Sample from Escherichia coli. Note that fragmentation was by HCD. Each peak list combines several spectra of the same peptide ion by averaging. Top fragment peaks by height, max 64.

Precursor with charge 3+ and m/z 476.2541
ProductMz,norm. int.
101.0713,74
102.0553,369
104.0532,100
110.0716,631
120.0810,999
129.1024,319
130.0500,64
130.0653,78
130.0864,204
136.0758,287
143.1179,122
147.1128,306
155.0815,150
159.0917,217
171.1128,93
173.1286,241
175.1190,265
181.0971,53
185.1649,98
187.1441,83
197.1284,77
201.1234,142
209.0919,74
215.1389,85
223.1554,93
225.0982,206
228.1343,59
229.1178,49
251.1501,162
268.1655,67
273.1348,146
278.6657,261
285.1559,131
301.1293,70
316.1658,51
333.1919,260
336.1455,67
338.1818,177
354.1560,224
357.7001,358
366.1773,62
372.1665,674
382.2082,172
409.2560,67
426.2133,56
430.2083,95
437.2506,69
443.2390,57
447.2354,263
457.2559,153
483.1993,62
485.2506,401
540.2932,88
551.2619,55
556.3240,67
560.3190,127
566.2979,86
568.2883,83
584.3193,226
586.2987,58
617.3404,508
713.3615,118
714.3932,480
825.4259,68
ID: FSHLVEPGLNWK (0.99)
Intensity explained: 78%
Backbone bonds with an ion: 9 of 11
Source protein: Modulator of FtsH protease HflK (hflK, P0ABC7)
Peak identities: y1 147.1128; y2 333.1919; y3 447.2354; y4 560.3190; y5 617.3404; y6 714.3932; y6^2 357.7001; b3 372.1665; b4 485.2506; b5 584.3193; b6 713.3615; y1-18 129.1024; y1-17 130.0864; y2-17 316.1658; y3-17 430.2083; y7-18 825.4259; b3-18 354.1560; a4 457.2559; a5 556.3240; int(GL-28) 143.1179; int(PG) 155.0815; int(GL) 171.1128; int(VE-28) 201.1234; int(HL-28) 223.1554; int(SH) 225.0982; int(LN) 228.1343; int(VE) 229.1178; int(HL) 251.1501; int(PGL) 268.1655; int(NW-28) 273.1348; int(GLN) 285.1559; int(NW) 301.1293; int(SHL) 338.1818; int(PGLN) 382.2082; int(SHLV) 437.2506; int(PGLNW) 568.2883; E immonium 102.0553; H immonium 110.0716; F immonium 120.0810; W immonium 159.0917